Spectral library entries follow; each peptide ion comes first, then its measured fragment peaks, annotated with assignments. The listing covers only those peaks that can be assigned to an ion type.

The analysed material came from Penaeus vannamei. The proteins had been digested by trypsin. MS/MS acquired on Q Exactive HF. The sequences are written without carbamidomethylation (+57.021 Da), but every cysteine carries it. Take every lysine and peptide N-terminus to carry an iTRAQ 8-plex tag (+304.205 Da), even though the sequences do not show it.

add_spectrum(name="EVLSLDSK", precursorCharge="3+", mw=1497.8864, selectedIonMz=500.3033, peaks={173.128: (35, "int LS-CO"), 183.113: (10, "int LS-H2O"), 201.123: (22, "int LS"), 229.118: (11, "int LD"), 316.151: (11, "int SLD"), 434.255: (87, "b1+"), 451.315: (61, "y1+"), 505.325: (16, "a2+"), 533.321: (100, "b2+"), 538.346: (65, "y2+"), 635.367: (17, "y3-H2O+"), 646.407: (37, "b3+"), 653.376: (56, "y3+"), 715.427: (46, "b4-H2O+"), 733.437: (30, "b4+"), 853.487: (10, "y5+")})
Match probability: 99%